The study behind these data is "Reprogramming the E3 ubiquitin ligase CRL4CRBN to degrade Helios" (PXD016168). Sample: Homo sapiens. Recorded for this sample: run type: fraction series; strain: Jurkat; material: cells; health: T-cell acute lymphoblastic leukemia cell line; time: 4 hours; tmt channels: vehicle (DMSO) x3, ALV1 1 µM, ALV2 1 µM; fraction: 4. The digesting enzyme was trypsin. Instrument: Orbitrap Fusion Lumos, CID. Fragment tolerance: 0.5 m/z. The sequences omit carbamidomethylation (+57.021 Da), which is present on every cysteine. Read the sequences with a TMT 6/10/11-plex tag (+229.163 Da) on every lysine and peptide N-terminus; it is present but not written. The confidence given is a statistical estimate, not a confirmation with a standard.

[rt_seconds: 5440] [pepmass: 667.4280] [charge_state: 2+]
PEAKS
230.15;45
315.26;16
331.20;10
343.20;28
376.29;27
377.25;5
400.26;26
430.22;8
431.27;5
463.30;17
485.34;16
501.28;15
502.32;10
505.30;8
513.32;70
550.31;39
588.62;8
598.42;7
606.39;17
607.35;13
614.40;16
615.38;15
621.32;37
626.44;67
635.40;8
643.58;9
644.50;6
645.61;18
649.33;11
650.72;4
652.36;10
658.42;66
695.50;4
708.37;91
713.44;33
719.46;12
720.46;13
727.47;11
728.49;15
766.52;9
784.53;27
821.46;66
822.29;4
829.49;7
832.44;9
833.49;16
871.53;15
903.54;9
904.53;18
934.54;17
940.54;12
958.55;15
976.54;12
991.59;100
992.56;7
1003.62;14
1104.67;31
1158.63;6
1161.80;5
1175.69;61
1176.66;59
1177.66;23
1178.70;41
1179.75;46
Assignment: IGLLSASSK - very high
Modified residues: only the fixed ones | Intensity explained: 56% | Cleavages seen: 8 of 8 | From protein: N-acetyltransferase ESCO2 (ESCO2, Q56NI9) | Location: 272-280 | Precursor neutral mass: 1332.841 Da
Annotated peaks:
m/z 315.26: a1
m/z 343.20: b1
m/z 376.29: y1
m/z 377.25: y1 isotope
m/z 400.26: b2
m/z 463.30: y2
m/z 485.34: a3
m/z 513.32: b3
m/z 550.31: y3
m/z 598.42: a4
m/z 621.32: y4
m/z 626.44: b4
m/z 658.42: prec-H2O++
m/z 695.50: b5-H2O
m/z 708.37: y5
m/z 713.44: b5
m/z 766.52: b6-H2O
m/z 784.53: b6
m/z 821.46: y6
m/z 822.29: y6 isotope
m/z 871.53: b7
m/z 934.54: y7
m/z 940.54: b8-H2O
m/z 958.55: b8
m/z 991.59: y8
m/z 992.56: y8 isotope